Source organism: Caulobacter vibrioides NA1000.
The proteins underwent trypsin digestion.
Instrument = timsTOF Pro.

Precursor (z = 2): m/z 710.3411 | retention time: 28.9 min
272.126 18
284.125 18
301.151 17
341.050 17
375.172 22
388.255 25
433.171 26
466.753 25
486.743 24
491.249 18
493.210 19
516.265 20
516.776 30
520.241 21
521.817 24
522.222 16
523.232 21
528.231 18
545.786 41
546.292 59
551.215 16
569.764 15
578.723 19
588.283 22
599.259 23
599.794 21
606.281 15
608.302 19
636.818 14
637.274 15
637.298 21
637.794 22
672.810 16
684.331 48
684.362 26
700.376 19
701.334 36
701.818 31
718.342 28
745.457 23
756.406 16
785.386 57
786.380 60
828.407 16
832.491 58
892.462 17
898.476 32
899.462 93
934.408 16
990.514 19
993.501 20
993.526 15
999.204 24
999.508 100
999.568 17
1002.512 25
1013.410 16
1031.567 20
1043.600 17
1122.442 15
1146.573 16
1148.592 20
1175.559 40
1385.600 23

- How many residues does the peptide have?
  Length: 13 residues.

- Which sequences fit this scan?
  ADSFTLTRPDAPE (99%)

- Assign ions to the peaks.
  528.231: y5+; 684.331: y6+; 785.386: y7+; 898.476: y8+; 999.508: y9+; 1146.573: y10+; 522.222: b5+; 892.462: b8+; 1175.559: b11+; 588.283: b11++; 636.818: b12++; 491.249: y9-H2O++; 608.302: y11-H2O++; 718.342: b7-H2O+; 486.743: b9-NH3++; 701.334: prec-H2O++; 701.818: prec-NH3++; 284.125: internal PDA

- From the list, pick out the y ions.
  y5, y6, y7, y8, y9 and y10.

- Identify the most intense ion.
  The ion observed at m/z 999.508 is y9+. It represents the last 9 residues (TLTRPDAPE), charge 1+.

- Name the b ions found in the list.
  b5, b8, b11 and b12.

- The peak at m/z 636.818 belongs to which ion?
  Ion: b12++. m/z: 636.818. Corresponds to the first 12 residues (ADSFTLTRPDAP), charge 2+.